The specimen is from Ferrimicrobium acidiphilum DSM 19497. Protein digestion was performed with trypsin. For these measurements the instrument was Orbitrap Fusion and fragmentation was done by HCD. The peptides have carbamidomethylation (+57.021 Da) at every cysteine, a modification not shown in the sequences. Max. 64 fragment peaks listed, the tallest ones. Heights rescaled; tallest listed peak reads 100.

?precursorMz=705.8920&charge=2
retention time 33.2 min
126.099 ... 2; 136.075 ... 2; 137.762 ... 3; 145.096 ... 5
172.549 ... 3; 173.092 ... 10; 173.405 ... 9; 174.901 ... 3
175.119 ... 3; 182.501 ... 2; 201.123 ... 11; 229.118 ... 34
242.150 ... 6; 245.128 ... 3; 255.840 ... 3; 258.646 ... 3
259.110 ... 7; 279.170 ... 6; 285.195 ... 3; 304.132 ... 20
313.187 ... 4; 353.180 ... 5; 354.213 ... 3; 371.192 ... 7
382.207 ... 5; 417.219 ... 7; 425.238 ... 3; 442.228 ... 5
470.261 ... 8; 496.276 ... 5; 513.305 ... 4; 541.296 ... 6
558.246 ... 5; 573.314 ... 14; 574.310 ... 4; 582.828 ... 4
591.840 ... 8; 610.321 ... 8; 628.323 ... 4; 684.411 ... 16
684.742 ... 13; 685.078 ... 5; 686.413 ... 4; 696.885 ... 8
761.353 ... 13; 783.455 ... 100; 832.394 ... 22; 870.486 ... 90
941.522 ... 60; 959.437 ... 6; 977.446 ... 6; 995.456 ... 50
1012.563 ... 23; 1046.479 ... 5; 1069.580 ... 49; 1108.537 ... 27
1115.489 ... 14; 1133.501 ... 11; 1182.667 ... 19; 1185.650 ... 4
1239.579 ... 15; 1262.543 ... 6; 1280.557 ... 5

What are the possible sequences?
VELGAASPLPVMAR
P(correct): 0.99

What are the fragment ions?
y1+ (175.119), a2+ (201.123), b2+ (229.118), internal LGA (242.150), internal LGAA (313.187), internal ELGA (371.192), b5+ (470.261), a6+ (513.305), b6+ (541.296), y5+ (573.314), y12-H2O++ (582.828), y12++ (591.840), b7-H2O+ (610.321), b7+ (628.323), y6+ (686.413), p-H2O++ (696.885), y7+ (783.455), y8+ (870.486), y9+ (941.522), y10+ (1012.563), y11+ (1069.580), y12+ (1182.667)